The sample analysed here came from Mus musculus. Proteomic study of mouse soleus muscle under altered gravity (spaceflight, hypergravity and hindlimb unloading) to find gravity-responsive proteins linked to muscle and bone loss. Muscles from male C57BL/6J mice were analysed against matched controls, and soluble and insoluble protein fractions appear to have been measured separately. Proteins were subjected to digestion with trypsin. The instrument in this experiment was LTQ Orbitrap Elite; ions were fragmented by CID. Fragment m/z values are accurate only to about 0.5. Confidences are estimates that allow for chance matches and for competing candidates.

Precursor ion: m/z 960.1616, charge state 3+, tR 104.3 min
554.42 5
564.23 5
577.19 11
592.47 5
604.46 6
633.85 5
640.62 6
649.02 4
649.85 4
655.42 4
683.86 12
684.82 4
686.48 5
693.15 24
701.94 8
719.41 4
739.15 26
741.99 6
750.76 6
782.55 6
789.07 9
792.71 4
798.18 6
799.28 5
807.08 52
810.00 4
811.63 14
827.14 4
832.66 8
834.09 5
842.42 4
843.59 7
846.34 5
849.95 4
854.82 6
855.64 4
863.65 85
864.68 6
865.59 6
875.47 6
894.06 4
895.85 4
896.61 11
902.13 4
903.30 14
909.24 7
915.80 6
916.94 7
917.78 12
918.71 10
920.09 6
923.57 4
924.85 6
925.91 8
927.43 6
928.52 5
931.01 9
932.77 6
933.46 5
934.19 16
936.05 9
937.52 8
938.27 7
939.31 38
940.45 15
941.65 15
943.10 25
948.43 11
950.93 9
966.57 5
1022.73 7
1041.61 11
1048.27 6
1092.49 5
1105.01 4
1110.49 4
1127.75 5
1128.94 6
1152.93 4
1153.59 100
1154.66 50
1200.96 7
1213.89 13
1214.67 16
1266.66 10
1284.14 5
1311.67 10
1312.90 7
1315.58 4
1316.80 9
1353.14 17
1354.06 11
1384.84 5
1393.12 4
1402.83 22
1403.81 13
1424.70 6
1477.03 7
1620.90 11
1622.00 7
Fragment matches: y6 = 842.42, y9 = 1153.59, y10 = 1266.66, y12++ = 739.15, y13++ = 782.55, y16++ = 920.09, b4 = 554.42, b7 = 927.43, b9 = 1127.75, b10 = 1214.67, b11 = 1315.58, b12 = 1402.83, b12++ = 701.94, b14++ = 807.08, b15++ = 863.65, b12-H2O++ = 693.15, b16-H2O++ = 903.30, b7 isotope = 928.52, y9 isotope = 1154.66, b12 isotope = 1403.81
Top hit: [Carbamidomethyl]-VIFHPEFLSSTSPLLPVDYEEFVR (prob. 45%); alternatively VIFH[Carbamidomethyl]PEFLSSTSPLLPVDYEEFVR (prob. 25%); alternatively something else (prob. 30%)
The site of the modification is ambiguous.
Neutral mass: 2877.463 Da